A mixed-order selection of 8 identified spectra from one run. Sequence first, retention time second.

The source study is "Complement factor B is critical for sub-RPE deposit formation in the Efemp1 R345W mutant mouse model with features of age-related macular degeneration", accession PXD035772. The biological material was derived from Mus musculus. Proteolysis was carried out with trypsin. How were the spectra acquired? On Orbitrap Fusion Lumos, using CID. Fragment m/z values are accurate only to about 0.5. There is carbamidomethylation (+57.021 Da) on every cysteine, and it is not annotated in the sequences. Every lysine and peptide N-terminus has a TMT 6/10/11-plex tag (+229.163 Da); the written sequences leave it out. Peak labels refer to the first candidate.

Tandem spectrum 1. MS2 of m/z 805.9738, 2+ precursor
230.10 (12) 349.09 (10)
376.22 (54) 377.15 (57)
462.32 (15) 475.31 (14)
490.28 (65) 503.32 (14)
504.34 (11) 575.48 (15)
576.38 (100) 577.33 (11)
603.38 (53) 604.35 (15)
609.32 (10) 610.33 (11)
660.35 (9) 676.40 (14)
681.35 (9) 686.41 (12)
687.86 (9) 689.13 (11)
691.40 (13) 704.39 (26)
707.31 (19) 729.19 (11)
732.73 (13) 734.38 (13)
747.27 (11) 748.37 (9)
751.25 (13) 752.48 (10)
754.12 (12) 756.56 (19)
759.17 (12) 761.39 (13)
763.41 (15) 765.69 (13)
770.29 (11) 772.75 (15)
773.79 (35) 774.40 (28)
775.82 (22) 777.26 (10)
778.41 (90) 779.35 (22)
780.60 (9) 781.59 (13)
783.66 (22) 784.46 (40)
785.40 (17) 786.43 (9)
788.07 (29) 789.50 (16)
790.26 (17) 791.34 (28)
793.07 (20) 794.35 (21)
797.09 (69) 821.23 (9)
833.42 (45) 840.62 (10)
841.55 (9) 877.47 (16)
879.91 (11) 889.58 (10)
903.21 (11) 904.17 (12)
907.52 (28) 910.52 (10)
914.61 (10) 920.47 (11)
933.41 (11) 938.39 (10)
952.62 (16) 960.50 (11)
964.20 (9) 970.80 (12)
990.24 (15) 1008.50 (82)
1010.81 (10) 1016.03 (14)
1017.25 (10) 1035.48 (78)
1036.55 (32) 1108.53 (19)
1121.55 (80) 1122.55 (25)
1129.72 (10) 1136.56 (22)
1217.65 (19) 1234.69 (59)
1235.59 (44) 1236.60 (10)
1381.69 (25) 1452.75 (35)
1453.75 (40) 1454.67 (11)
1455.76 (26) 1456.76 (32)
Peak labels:
y(1): 376.22
y(2): 475.31
y(3): 576.38
y(4): 691.40
y(5): 778.41
y(6): 907.52
y(7): 1008.50
y(8): 1121.55
y(9): 1234.69
b(1): 377.15
b(2): 490.28
b(3): 603.38
b(4): 704.39
b(5): 833.42
b(6): 920.47
b(7): 1035.48
b(8): 1136.56
y(5)-NH3: 761.39
b(4)-H2O: 686.41
a(2): 462.32
a(4): 676.40
b(9)-H2O or y(9)-NH3: 1217.65
parent-H2O^2: 797.09
y(3) iso1: 577.33
b(3) iso1: 604.35
y(5) iso1: 779.35
b(7) iso1: 1036.55
y(8) iso1: 1122.55
Candidate peptides:
#1 FILTESDTVK (high, 99%)
Eluted at 157.1 min

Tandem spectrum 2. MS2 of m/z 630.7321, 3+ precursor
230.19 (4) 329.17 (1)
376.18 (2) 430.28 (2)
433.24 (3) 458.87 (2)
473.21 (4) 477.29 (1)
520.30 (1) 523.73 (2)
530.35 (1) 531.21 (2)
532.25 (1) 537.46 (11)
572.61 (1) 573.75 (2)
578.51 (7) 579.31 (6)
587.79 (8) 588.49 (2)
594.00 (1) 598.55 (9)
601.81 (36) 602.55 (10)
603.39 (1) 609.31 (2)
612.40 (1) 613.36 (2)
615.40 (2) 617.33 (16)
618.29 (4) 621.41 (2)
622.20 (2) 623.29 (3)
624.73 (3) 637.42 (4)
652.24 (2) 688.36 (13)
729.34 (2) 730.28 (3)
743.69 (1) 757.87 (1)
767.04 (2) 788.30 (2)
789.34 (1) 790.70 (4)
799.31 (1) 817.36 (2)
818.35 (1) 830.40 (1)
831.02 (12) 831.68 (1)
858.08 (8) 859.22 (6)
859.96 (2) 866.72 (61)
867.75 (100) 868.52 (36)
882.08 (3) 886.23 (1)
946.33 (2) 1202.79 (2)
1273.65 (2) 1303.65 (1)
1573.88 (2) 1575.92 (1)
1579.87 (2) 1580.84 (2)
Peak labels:
y(1): 376.18
y(2): 433.24
y(4): 617.33
y(5): 688.36
y(6): 817.36
y(7): 946.33
y(8)^2: 652.24
b(3)^2: 537.46
b(4)^2: 601.81
b(5)^2: 637.42
b(7)^2: 729.34
parent-H2O^3: 624.73
y(4) iso1: 618.29
y(6) iso1: 818.35
Candidate peptides:
#1 KKEEAPSGK (high, 99%)
Eluted at 21.6 min

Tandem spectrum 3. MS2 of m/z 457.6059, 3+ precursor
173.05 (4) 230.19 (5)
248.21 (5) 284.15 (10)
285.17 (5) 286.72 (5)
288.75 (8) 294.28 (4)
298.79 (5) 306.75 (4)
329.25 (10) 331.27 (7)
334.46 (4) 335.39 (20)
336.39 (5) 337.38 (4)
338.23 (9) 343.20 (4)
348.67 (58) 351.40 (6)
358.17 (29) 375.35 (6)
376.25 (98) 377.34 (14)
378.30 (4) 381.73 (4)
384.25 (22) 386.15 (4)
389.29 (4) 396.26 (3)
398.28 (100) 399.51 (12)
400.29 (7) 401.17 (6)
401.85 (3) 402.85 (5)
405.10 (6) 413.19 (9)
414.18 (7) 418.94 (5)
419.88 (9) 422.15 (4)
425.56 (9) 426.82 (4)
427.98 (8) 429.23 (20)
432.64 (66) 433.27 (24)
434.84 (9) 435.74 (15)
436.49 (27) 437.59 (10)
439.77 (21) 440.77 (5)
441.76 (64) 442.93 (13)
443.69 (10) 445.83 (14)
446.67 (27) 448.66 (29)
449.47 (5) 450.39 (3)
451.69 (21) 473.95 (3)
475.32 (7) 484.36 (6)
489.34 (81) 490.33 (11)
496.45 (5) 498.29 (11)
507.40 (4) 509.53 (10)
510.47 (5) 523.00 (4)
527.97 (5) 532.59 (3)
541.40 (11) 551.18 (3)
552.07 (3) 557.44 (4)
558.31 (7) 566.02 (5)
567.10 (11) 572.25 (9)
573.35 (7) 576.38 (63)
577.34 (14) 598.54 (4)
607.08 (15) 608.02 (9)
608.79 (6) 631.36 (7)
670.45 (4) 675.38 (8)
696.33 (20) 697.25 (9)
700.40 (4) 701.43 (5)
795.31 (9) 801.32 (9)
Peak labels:
y(1): 376.25
y(2): 489.34
y(3): 576.38
y(3)^2: 288.75
y(4): 675.38
y(4)^2: 338.23
b(3): 567.10
b(3)^2: 284.15
b(4): 696.33
b(4)^2: 348.67
b(5): 795.31
b(5)^2: 398.28
b(6)^2: 441.76
b(7)^2: 498.29
y(1)-H2O: 358.17
b(6)-H2O^2: 432.64
parent-H2O^3: 451.69
y(1) iso1: 377.34
y(2) iso1: 490.33
y(3) iso1: 577.34
b(4) iso1: 697.25
Candidate peptides:
#1 HEAEVSLK (high, 99%)
Eluted at 47.5 min

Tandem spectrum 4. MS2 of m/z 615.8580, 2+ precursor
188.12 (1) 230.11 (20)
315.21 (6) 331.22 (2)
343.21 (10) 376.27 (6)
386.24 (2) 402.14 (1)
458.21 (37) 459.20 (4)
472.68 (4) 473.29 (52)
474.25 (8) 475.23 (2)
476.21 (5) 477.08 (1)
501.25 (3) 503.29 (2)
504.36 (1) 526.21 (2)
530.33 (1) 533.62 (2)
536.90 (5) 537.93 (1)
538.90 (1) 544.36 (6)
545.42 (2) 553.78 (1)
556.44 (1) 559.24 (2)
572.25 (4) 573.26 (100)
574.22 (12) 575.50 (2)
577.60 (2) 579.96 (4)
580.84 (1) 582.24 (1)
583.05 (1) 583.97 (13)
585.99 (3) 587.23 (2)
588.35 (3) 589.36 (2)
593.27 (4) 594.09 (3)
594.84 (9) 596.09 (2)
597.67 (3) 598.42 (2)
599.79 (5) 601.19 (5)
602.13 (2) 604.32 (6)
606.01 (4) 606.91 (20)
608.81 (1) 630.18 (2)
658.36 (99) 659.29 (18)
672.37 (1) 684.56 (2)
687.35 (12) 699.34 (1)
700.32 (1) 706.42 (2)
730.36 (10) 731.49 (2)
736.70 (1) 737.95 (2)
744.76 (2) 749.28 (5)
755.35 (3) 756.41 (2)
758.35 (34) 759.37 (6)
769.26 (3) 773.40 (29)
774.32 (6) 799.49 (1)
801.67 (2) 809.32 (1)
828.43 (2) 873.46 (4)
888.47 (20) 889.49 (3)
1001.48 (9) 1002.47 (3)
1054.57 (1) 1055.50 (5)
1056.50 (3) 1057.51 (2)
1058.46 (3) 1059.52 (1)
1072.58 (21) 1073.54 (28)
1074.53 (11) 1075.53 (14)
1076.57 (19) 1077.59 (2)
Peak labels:
y(1): 376.27
y(2): 473.29
y(3): 544.36
y(5): 658.36
y(6): 773.40
y(7): 888.47
b(1): 343.21
b(2): 458.21
b(3): 573.26
b(4): 630.18
b(5): 687.35
b(6): 758.35
y(6)-H2O: 755.35
a(1): 315.21
a(6): 730.36
parent-H2O^2: 606.91
b(2) iso1: 459.20
y(2) iso1: 474.25
b(3) iso1: 574.22
y(5) iso1: 659.29
b(6) iso1: 759.37
y(6) iso1: 774.32
y(7) iso1: 889.49
Candidate peptides:
#1 LDDGGAPK (high, 99%)
Eluted at 53.9 min

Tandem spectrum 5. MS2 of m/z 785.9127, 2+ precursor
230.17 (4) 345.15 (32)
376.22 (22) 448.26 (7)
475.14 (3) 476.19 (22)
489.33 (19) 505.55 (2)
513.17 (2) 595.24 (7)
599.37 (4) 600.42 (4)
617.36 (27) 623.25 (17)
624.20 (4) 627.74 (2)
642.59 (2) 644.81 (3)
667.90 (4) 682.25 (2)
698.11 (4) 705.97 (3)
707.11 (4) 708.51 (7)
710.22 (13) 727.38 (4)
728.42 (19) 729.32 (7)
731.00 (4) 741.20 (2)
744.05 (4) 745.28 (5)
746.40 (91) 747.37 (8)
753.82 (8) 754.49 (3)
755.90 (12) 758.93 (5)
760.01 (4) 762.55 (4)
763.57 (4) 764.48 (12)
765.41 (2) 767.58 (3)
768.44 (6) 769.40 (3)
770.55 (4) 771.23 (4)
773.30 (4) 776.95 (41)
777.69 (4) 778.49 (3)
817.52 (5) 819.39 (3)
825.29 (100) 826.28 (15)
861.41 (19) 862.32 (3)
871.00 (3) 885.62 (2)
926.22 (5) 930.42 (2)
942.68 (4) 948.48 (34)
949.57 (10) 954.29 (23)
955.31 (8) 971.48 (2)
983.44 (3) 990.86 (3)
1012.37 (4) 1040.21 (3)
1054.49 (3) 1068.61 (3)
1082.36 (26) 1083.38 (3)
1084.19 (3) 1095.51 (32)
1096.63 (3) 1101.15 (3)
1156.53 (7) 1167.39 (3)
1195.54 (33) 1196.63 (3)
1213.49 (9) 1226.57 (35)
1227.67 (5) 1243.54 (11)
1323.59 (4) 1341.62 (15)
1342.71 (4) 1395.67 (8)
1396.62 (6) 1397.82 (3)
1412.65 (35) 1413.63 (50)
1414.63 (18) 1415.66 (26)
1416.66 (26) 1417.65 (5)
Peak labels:
y(1): 376.22
y(2): 489.33
y(3): 617.36
y(4): 746.40
y(5): 861.41
y(6): 948.48
y(7): 1095.51
y(8): 1226.57
b(1): 345.15
b(2): 476.19
b(3): 623.25
b(4): 710.22
b(5): 825.29
b(6): 954.29
b(7): 1082.36
b(8): 1195.54
y(3)-H2O: 599.37
y(4)-H2O: 728.42
y(6)-H2O: 930.42
a(2): 448.26
a(3): 595.24
a(4): 682.25
parent-H2O^2: 776.95
b(3) iso1: 624.20
y(4) iso1: 747.37
b(5) iso1: 826.28
y(5) iso1: 862.32
y(6) iso1: 949.57
b(6) iso1: 955.31
b(7) iso1: 1083.38
y(7) iso1: 1096.63
b(8) iso1: 1196.63
y(8) iso1: 1227.67
Candidate peptides:
#1 DMFSDEQLK (high, 99%)
Eluted at 126.4 min

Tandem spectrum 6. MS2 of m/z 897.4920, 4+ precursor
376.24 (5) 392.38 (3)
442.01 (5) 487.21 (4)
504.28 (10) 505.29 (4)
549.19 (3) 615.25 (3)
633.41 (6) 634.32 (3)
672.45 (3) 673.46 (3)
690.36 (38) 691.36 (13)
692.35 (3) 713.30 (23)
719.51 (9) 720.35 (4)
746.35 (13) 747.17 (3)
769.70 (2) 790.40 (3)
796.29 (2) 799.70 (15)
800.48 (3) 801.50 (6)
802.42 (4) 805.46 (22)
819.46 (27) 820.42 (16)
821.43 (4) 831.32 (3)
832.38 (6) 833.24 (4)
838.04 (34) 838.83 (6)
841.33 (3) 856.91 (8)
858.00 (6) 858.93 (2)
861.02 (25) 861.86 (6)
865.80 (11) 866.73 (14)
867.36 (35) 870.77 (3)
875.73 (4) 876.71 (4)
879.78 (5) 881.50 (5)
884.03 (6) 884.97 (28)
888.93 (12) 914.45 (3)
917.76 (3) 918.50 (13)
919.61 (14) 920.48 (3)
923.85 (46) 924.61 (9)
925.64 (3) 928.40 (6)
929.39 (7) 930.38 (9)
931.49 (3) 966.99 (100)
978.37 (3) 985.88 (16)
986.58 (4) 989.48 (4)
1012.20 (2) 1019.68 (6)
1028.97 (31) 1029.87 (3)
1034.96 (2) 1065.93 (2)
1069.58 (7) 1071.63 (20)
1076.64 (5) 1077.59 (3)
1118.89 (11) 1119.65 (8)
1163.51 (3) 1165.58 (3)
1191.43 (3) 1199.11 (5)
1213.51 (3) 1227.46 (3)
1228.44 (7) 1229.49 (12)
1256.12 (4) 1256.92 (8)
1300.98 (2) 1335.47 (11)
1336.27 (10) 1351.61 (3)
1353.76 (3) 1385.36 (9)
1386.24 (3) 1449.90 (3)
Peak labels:
y(1): 376.24
y(2): 504.28
y(3): 633.41
y(4): 690.36
y(5): 819.46
y(6): 918.50
y(7): 989.48
y(8): 1076.64
y(10): 1351.61
b(7)^2: 719.51
b(14)^3: 713.30
b(15)^2: 1118.89
b(15)^3: 746.35
b(16)^3: 799.70
b(17)^3: 838.04
b(19)^2: 1335.47
b(20)^3: 923.85
b(21)^3: 966.99
b(22)^3: 985.88
b(23)^3: 1028.97
y(2) iso1: 505.29
y(3) iso1: 634.32
y(4) iso1: 691.36
y(5) iso1: 820.42
y(8) iso1: 1077.59
Candidate peptides:
#1 KVPVPTKPESSPSDVCDSAVEGEQK (high, 99%)
Eluted at 111.3 min

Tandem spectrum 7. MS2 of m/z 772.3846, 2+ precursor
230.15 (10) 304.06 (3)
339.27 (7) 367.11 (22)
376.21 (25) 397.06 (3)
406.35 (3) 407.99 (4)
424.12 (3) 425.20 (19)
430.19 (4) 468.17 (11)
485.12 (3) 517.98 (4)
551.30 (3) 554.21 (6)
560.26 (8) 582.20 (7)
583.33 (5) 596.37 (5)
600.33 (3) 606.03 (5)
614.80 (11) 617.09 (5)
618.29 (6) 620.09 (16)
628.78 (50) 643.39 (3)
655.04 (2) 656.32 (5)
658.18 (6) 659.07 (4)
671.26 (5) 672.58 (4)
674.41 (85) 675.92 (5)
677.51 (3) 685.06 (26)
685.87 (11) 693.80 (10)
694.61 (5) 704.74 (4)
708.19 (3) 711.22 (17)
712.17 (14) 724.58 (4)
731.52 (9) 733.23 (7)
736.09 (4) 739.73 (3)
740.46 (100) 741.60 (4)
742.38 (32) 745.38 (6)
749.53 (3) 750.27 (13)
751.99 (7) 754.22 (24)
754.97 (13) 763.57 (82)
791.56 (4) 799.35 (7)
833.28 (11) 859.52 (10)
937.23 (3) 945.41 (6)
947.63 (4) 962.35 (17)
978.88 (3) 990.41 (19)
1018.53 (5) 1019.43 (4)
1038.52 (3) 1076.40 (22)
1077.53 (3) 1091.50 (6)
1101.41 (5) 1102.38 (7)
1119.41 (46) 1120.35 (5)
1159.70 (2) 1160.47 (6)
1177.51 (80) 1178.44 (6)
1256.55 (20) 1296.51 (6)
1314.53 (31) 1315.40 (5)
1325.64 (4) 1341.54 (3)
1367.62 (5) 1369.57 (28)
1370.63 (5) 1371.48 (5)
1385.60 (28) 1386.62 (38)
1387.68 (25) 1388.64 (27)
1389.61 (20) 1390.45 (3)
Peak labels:
y(3): 425.20
y(6): 799.35
y(7): 962.35
y(8): 1076.40
y(9): 1177.51
b(1): 367.11
b(2): 468.17
b(3): 582.20
b(4): 745.38
b(6): 990.41
b(7): 1119.41
b(7)^2: 560.26
b(8): 1256.55
b(8)^2: 628.78
b(9): 1369.57
y(7)-NH3: 945.41
y(9)-NH3: 1160.47
b(7)-H2O: 1101.41
b(7)-NH3: 1102.38
a(9): 1341.54
parent-H2O^2: 763.57
y(8) iso1: 1077.53
b(7) iso1: 1120.35
y(9) iso1: 1178.44
b(9) iso1: 1370.63
Candidate peptides:
#1 HTNYNMEHIR (high, 99%)
Eluted at 19.3 min

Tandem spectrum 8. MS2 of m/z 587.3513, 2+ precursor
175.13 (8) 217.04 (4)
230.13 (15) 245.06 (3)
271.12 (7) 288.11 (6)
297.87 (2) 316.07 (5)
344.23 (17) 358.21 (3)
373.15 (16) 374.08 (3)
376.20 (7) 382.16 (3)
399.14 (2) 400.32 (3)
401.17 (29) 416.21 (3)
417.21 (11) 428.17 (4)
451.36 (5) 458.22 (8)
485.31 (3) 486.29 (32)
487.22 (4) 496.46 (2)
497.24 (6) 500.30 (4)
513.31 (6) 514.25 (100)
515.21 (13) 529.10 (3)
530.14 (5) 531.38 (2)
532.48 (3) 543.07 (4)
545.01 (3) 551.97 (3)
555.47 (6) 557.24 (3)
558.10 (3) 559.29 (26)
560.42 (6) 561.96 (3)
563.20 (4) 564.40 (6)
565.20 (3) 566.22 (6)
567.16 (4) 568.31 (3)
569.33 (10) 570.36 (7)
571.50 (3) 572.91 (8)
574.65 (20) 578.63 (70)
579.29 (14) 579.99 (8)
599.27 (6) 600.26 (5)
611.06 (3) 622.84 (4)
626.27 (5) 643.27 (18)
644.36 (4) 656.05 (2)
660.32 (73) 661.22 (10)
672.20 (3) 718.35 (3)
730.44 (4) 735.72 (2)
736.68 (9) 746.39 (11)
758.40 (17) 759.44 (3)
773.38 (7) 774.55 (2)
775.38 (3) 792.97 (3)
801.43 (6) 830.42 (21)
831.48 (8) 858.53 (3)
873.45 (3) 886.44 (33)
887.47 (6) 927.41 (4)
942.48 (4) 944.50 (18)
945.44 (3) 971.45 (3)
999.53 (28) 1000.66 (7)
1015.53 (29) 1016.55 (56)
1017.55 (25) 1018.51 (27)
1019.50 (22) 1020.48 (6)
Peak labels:
y(1): 175.13
y(2): 288.11
y(3): 416.21
y(4): 563.20
y(5): 660.32
y(6): 773.38
y(7): 830.42
b(1): 344.23
b(2): 401.17
b(3): 514.25
b(5): 758.40
b(6): 886.44
b(7): 999.53
y(2)-NH3: 271.12
y(3)-NH3: 399.14
y(5)-NH3: 643.27
b(3)-NH3: 497.24
a(1): 316.07
a(2): 373.15
a(3): 486.29
parent-H2O^2: 578.63
parent-NH3^2: 579.29
b(3) iso1: 515.21
y(5)-NH3 iso1: 644.36
y(5) iso1: 661.22
b(5) iso1: 759.44
y(6) iso1: 774.55
y(7) iso1: 831.48
b(6) iso1: 887.47
b(7) iso1: 1000.66
Candidate peptides:
#1 NGIPFQLR (high, 99%)
Eluted at 124.6 min